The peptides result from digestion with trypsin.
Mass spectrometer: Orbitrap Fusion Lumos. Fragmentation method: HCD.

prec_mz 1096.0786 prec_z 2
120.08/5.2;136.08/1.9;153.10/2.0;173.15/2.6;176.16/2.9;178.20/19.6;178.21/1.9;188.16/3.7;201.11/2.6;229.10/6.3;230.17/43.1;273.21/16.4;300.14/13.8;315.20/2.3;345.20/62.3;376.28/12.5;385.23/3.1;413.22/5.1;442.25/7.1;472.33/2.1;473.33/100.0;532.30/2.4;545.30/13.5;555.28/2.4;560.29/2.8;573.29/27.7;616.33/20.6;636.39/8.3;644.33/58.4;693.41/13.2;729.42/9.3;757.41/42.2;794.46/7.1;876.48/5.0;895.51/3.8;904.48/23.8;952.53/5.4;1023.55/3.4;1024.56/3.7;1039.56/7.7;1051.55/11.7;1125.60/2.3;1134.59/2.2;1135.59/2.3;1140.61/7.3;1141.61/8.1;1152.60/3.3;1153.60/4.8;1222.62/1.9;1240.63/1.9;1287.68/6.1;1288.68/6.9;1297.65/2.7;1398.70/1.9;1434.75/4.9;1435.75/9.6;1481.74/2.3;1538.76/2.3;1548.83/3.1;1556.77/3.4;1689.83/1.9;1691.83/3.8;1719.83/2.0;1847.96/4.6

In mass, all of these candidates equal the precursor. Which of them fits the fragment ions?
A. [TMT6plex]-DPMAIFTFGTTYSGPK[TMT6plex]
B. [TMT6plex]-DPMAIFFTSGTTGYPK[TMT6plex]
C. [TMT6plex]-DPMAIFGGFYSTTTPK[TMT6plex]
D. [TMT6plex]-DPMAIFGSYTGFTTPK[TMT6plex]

Answer: B
The b and y ion matches total 12 for A, 19 for B, 10 for C and 10 for D.

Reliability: firm, 99%
Ion assignments: {"376.28": "y1 +K[TMT6plex]", "473.33": "y2 +P", "636.39": "y3 +Y", "693.41": "y4 +G", "794.46": "y5 +T", "895.51": "y6 +T", "952.53": "y7 +G", "1039.56": "y8 +S", "1140.61": "y9 +T", "1287.68": "y10 +F", "1434.75": "y11 +F", "345.20": "b1 +[TMT6plex]-D", "442.25": "b2 +P", "573.29": "b3 +M", "644.33": "b4 +A", "757.41": "b5 +I", "904.48": "b6 +F", "1051.55": "b7 +F", "1152.60": "b8 +T", "555.28": "b3-H2O", "1134.59": "b8-H2O", "545.30": "a3", "616.33": "a4", "729.42": "a5", "876.48": "a6", "1023.55": "a7", "201.11": "PM-CO internal", "229.10": "PM internal", "300.14": "PMA internal", "413.22": "PMAI internal", "560.29": "PMAIF internal", "120.08": "immonium F", "136.08": "immonium Y", "230.17": "tag ion", "1024.56": "a7 isotope", "1135.59": "b8-H2O isotope", "1141.61": "y9 isotope", "1288.68": "y10 isotope"}